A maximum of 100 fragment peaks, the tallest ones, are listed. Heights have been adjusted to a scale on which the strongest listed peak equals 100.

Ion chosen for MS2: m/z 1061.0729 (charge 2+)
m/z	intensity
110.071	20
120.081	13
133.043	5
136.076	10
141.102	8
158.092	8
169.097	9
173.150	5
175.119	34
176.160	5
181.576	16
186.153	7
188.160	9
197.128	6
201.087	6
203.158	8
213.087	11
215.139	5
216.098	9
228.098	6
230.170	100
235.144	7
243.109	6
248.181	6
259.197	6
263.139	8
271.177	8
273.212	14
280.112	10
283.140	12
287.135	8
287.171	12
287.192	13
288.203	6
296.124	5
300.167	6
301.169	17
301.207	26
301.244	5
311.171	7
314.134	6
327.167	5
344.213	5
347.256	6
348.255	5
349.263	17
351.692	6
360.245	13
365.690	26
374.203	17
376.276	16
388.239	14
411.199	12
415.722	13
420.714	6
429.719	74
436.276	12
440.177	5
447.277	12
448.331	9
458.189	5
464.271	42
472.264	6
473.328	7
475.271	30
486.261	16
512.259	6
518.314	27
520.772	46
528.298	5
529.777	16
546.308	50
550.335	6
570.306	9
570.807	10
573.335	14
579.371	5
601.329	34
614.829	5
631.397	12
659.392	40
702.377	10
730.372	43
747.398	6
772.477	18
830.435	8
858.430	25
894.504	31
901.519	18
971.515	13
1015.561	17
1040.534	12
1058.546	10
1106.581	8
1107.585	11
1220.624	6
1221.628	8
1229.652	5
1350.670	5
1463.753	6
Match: [+229.1629]-GTSALLENPDTGSVYVLR 0.99
Modifications: a TMT 6/10/11-plex tag on the N-terminus; Protein match: Tripartite motif-containing protein 46 (Trim46, Q7TNM2); Taxon: Mus musculus; Neutral mass: 2120.131 Da
What each peak is: 136.076 [immonium Y] | 158.092 [y1-NH3] | 175.119 [y1] | 230.170 [cleaved tag] | 259.197 [a1] | 271.177 [y2-NH3] | 287.192 [b1] | 288.203 [y2] | 296.124 [PDT-H2O internal] | 314.134 [PDT internal] | 360.245 [a2] | 388.239 [b2] | 447.277 [a3] | 458.189 [PDTGS internal] | 475.271 [b3] | 518.314 [a4] | 528.298 [b4-H2O] | 546.308 [b4] | 550.335 [y4] | 631.397 [a5] | 659.392 [b5] | 772.477 [b6] | 894.504 [y8] | 901.519 [b7] | 1015.561 [b8] | 1106.581 [y10] | 1220.624 [y11] | 1221.628 [y11 isotope]

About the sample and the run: Organism(s): Mus musculus. Sample conditions: strain: C57BL/6J background; material: hippocampus; time: postnatal day 20; extract: total proteome (phospho-enrichment flow-through), high-pH reversed-phase fraction; tmt mix: 5 control and 5 Ndr1/2 double knockout hippocampi; fraction: high-pH fraction 4. Digestion was done with trypsin. The measurements used Orbitrap Eclipse as the mass spectrometer and HCD for fragmentation.